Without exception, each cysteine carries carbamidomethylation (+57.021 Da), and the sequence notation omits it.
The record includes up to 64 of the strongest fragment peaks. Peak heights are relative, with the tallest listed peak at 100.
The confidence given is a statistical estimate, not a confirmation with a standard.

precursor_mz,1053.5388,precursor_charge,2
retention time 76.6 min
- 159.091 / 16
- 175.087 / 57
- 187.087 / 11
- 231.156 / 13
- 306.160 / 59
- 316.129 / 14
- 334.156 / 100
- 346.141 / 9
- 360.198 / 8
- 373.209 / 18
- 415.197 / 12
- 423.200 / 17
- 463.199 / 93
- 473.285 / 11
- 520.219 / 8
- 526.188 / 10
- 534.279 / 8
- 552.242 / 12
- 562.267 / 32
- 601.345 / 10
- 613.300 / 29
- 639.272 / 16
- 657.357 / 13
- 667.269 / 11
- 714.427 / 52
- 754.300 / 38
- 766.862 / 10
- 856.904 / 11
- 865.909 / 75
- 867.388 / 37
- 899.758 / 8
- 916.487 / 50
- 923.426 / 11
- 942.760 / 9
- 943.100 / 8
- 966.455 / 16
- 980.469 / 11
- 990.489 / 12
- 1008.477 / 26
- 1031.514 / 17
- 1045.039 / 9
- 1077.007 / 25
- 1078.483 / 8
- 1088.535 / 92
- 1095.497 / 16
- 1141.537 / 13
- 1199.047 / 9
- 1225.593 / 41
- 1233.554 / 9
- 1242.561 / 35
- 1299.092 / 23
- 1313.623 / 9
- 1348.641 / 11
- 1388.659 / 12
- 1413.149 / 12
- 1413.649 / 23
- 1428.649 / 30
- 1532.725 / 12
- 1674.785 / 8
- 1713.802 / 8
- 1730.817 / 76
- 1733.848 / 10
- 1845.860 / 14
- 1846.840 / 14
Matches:
* KLQEVDSLWKEFETPEK (uncertain)
* QEKGLTLGVETCGSKGNAEK (outside chance)
Ions assigned under the best match: immonium W 159.091, y3 373.209, b16^2 980.469, y8-NH3 990.489, p-NH3^2 1045.039, b14 1733.848

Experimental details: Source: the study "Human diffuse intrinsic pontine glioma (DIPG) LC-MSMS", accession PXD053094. Taxonomy: Homo sapiens. Sample conditions: material: anti-Flag immunoprecipitate from whole-cell lysate; extract: Flag affinity pull-down, SDS-PAGE gel bands. Protease for the digest: trypsin. The instrument was Q Exactive HF, and the fragmentation method was HCD.